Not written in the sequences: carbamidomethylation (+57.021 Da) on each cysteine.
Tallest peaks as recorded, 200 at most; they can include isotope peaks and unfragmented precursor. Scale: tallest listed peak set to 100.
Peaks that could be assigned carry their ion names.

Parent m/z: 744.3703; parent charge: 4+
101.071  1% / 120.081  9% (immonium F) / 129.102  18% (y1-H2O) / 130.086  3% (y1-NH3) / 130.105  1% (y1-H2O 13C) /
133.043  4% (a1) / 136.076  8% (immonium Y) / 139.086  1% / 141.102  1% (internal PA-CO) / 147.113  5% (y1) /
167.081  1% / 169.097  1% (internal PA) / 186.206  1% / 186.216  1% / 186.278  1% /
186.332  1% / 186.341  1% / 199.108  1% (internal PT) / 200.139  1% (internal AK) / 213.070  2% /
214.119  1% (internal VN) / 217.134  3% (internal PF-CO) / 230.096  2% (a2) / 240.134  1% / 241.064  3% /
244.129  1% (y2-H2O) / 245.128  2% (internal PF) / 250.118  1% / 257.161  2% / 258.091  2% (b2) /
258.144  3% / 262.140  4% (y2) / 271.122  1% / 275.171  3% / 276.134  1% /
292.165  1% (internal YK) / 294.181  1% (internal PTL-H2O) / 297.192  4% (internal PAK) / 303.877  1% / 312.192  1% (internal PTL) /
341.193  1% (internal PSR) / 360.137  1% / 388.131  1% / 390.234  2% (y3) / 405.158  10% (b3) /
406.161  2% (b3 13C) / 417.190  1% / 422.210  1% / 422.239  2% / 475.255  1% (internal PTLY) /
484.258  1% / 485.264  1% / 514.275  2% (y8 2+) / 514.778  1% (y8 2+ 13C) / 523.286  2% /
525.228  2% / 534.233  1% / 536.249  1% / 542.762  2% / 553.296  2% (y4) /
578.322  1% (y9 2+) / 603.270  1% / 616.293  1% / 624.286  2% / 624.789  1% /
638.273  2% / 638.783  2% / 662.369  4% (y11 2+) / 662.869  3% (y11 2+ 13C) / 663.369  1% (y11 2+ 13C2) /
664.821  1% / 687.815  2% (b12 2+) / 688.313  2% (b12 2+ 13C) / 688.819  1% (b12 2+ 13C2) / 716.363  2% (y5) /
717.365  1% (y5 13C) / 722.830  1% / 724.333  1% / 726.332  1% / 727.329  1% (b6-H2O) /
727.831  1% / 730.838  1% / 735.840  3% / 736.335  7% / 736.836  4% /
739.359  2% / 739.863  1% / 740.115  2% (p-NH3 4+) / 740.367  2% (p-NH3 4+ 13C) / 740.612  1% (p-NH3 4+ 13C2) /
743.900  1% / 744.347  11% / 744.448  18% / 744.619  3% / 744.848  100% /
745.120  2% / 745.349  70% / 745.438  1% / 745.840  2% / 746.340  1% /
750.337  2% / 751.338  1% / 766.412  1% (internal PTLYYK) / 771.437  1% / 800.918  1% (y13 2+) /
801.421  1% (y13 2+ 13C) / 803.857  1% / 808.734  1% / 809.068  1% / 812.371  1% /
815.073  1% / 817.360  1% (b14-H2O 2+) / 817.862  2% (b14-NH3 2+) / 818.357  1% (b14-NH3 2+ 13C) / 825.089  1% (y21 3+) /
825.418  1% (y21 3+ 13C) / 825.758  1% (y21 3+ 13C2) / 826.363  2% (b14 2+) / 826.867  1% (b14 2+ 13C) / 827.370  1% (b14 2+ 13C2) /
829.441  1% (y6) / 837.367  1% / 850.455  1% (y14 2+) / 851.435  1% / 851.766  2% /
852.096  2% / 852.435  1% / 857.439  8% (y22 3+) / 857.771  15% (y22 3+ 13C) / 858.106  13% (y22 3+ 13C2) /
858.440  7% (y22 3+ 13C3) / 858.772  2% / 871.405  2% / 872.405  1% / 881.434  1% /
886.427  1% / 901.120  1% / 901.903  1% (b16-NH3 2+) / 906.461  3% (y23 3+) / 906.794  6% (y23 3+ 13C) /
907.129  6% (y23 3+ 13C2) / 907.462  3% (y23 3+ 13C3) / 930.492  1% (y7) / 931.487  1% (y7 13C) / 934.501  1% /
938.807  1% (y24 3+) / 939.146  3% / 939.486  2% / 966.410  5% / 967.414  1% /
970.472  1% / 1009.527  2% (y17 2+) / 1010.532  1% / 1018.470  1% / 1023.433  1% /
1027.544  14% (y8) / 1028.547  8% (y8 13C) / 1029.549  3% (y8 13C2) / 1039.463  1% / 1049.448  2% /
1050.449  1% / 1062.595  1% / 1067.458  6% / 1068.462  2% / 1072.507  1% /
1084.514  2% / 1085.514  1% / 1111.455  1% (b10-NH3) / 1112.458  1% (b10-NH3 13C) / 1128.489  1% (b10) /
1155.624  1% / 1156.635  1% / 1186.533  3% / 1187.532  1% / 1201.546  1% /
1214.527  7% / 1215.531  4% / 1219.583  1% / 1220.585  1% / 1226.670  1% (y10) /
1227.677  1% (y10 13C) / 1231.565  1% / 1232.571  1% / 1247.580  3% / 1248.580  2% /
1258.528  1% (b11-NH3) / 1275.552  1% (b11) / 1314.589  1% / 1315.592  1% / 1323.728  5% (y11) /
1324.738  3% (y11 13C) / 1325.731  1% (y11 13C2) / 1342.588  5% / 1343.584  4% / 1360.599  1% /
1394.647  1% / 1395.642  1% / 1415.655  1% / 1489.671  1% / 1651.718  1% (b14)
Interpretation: CPFPSRPDNGFVNYPAKPTLYYKDK
Confidence in the match: confident
Mods: only the fixed ones
Molecular formula: C138H200N34O38S
Monoisotopic mass: 2973.4483 Da
Explained intensity: 39%
Bonds covered: 19 of 24
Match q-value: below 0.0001
Source protein: Beta-2-glycoprotein 1 (APOH, P02749)
Location: 205-229
Species: Homo sapiens
Probable co-eluting peptide: MREWFSETFQK [z=2] - y2 275.171, b3 417.190, y3 422.239, y4 523.286, b4 603.270, y6 739.359, b5 750.337, b6 837.367, y7 886.427, b7 966.410, b8 1067.458, y8 1072.507, y9 1201.546, b9 1214.527, b10 1342.588

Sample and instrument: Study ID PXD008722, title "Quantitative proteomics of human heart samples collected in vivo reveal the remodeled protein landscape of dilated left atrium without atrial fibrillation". The sample comes from Homo sapiens. Experimental condition: material: right atrium biopsy; clinical group: mitral valve regurgitation; fraction: 5. Proteins were cut into peptides with trypsin. MS instrument: Q Exactive | fragmentation: HCD.